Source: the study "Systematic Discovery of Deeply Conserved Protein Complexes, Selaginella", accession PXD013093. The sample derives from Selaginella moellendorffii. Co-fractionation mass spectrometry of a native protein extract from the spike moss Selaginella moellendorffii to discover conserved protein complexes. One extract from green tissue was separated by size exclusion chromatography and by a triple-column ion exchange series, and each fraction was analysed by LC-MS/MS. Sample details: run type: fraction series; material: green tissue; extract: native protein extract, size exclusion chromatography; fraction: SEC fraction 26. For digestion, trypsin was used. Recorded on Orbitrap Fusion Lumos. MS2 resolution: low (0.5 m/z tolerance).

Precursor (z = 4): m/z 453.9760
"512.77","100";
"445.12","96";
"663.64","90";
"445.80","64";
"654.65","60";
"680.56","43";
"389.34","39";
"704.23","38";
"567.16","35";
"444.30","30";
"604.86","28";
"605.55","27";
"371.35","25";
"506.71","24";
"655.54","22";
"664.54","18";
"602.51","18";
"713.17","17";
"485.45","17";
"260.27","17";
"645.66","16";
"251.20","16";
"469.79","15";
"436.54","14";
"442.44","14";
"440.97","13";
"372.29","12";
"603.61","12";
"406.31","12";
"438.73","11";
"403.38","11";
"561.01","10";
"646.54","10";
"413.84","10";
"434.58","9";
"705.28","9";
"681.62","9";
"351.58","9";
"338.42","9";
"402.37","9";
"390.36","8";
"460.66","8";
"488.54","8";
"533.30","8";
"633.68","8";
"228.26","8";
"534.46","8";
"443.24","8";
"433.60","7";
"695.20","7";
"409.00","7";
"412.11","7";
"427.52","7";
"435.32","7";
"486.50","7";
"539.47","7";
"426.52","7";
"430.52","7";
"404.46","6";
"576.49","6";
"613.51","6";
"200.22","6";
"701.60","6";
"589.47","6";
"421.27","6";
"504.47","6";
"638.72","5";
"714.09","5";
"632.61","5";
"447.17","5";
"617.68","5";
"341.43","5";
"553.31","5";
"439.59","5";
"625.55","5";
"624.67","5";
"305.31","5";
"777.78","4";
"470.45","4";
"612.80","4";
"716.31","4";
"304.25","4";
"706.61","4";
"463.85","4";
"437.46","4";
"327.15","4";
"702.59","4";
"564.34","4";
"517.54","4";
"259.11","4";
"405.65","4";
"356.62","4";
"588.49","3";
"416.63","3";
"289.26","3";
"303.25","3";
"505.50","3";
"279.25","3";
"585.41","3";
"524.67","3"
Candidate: DYKPTGYHFDTVELK
Certainty: firm
Mods: none; Calculated monoisotopic mass: 1811.8730 Da; Explained intensity: 19%; Backbone bonds with an ion: 6 of 14; Stretches of unproven order: D1-Y2, K3-T5, G6-D10, L14-K15
Matched peaks: 663.64: b11++ | 389.34: y3+ | 704.23: y12++ or y6+ | 604.86: y10++ | 713.17: b12++ | 260.27: y2+ | 251.20: a2+ | 390.36: y3+ isotope | 589.47: y5+ | 279.25: b2+